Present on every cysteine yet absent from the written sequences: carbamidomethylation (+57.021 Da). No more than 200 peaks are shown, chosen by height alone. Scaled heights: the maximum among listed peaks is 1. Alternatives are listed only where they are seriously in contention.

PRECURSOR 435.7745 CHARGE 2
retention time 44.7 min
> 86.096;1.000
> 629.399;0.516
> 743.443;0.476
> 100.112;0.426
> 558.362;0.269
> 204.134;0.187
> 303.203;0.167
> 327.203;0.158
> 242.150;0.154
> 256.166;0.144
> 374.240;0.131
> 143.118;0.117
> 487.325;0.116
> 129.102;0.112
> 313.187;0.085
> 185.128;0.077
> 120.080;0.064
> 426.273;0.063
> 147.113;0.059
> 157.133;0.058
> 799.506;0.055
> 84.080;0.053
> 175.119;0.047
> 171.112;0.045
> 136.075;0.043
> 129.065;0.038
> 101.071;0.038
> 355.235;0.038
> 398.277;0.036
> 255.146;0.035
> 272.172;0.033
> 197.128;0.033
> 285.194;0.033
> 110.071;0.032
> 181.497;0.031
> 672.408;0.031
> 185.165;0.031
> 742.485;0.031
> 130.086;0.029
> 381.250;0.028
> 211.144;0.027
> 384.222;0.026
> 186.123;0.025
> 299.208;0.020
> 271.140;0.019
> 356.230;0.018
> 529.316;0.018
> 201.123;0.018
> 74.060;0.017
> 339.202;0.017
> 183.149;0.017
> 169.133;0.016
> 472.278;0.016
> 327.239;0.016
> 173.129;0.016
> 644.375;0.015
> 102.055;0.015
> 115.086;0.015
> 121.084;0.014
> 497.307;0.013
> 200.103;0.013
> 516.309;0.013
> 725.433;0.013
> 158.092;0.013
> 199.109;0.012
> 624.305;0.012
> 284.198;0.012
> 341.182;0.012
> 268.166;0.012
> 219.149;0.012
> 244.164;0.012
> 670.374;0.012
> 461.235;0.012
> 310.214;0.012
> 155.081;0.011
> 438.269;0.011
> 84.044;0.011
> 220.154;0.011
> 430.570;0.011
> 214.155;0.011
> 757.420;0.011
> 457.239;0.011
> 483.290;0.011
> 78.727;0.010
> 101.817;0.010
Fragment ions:
  147.113 y1
  204.134 y2
  303.203 y3
  374.240 y4
  487.325 y5
  244.164 y5^2+
  558.362 y6
  629.399 y7
  742.485 y8
  799.506 y9
  129.065 b2
  242.150 b3
  313.187 b4
  384.222 b5
  497.307 b6
  129.102 y1-H2O
  130.086 y1-NH3
  186.123 y2-H2O
  285.194 y3-H2O
  356.230 y4-H2O
  101.071 a2
  214.155 a3
  143.118 internal GI-CO
  157.133 internal IA-CO
  171.112 internal GI
  185.128 internal IA
  256.166 internal IAA
  284.198 internal LAV
  327.203 internal AALA
  355.235 internal ALAV
  84.080 immonium K-NH3
  86.096 immonium L/I
Leading candidate: AGIAALAVGK
How sure: 99%
Not ruled out: none
PTMs: none; Explained intensity: 66%; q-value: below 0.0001; From protein: Bacterial alpha-2-macroglobulin MG10 domain-containing protein (TGME49_288000, S8EWM8); Taxon: Toxoplasma gondii

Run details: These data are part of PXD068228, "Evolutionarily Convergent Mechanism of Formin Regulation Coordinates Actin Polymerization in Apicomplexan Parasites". In terms of species, the sample is from Toxoplasma gondii ME49. The sample: strain: ME49; extract: in-gel tryptic digest. Digestion was done with trypsin. The spectra were recorded on Orbitrap Eclipse.